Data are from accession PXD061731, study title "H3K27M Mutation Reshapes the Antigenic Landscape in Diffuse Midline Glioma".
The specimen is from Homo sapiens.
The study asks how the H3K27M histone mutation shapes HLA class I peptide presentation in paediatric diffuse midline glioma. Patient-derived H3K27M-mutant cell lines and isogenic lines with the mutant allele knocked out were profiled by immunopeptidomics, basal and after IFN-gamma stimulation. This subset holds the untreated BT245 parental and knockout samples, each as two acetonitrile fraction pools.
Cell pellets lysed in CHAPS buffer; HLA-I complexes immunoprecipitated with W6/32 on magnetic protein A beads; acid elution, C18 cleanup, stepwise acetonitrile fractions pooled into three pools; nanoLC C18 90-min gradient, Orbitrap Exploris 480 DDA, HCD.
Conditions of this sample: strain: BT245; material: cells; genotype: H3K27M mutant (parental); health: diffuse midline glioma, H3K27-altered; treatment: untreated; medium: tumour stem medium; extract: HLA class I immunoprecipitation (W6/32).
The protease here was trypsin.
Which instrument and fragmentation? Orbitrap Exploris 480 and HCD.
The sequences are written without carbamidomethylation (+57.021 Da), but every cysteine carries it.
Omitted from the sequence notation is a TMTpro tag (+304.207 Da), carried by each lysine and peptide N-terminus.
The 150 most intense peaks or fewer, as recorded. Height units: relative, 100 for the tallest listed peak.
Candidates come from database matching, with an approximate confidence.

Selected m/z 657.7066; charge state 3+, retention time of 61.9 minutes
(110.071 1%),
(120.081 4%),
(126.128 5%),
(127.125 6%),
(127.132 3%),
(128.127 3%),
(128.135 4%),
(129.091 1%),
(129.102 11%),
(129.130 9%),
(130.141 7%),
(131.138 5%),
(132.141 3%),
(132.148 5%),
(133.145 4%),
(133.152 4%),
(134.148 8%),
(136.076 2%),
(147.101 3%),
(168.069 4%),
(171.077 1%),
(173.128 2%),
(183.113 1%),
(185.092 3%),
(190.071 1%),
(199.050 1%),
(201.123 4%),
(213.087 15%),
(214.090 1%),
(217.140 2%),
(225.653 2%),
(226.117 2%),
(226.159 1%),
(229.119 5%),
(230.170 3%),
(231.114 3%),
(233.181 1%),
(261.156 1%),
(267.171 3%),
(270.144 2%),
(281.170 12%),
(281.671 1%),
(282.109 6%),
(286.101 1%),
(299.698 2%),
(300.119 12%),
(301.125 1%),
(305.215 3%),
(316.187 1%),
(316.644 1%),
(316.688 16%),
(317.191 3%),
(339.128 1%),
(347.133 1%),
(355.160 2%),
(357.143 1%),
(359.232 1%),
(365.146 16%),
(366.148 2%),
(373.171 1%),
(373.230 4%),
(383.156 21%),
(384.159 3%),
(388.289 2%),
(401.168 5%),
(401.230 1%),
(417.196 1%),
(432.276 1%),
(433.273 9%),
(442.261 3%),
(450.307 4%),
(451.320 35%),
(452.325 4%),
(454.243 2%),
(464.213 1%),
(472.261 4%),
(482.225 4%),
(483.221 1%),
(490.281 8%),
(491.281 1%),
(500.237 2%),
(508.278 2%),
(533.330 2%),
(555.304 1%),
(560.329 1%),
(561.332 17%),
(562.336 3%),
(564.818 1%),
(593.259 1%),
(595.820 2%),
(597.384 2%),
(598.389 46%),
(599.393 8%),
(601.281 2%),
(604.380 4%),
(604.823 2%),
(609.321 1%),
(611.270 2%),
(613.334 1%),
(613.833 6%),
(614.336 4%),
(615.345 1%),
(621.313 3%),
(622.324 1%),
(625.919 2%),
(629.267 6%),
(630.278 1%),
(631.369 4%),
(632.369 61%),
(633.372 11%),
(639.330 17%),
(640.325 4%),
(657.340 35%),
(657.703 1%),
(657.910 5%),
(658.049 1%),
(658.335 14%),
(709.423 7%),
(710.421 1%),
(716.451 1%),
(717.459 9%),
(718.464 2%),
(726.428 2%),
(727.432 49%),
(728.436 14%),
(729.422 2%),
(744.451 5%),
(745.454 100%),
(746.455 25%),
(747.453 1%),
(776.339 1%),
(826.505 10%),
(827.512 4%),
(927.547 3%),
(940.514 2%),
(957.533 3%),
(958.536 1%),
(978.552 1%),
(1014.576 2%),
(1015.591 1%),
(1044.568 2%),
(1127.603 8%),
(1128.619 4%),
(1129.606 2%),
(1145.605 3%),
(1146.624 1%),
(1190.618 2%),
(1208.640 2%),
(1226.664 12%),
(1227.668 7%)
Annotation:
y1 +K	451.320
y2 +F	598.389
y2^2	299.698
y3 +E	727.432
y4 +V	826.505
y5 +T	927.547
y6 +S	1014.576
y7 +D	1129.606
y8 +P	1226.664
y8^2	613.833
b1 +Q	433.273
b2 +Q	561.332
b3 +A	632.369
b4 +I	745.454
b6 +PD	957.533
b7 +S	1044.568
b8 +T	1145.605
y3-H2O	709.423
y8-H2O	1208.640
y8-H2O^2	604.823
b6-NH3	940.514
b8-H2O	1127.603
a3	604.380
a4	717.459
p^3	657.703
internal-TV-CO	173.128
internal-TV-H2O	183.113
internal-PD-CO	185.092
internal-TV	201.123
internal-PD	213.087
internal-VE	229.119
internal-PDS-H2O	282.109
internal-PDS	300.119
internal-PDST	401.168
internal-STVE	417.196
internal-PDSTV	500.237
imm(F)	120.081
whole tag	305.215
tag reporter	126.128
tag reporter	127.125
tag reporter	127.132
tag reporter	128.127
tag reporter	128.135
tag reporter	129.130
tag reporter	130.141
tag reporter	131.138
tag reporter	132.141
tag reporter	132.148
tag reporter	133.145
tag reporter	133.152
tag reporter	134.148
internal-PD M+1	214.090
internal-PDS M+1	301.125
y1 M+1	452.325
b2 M+1	562.336
y2 M+1	599.393
y8^2 M+1	614.336
b3 M+1	633.372
y3-H2O M+1	710.421
a4 M+1	718.464
y3 M+1	728.436
b4 M+1	746.455
b4 M+2	747.453
y4 M+1	827.512
b6 M+1	958.536
y6 M+1	1015.591
b8-H2O M+1	1128.619
b8 M+1	1146.624
y8 M+1	1227.668
ID: QQAIPDSTVEFK
Match confidence: high
Modified residues: only the fixed ones
Chemical formula: C76[13C]14H145N17[15N]4O27
Calculated monoisotopic mass: 1970.0970 Da
Mass error: +0.5 ppm
Share of listed intensity explained: 68%
Backbone bonds with an ion: 11 of 11
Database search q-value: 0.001
Source protein: Titin (TTN, Q8WZ42)
Protein positions: 6266-6277
Taxon: Homo sapiens
Order taken from the database: none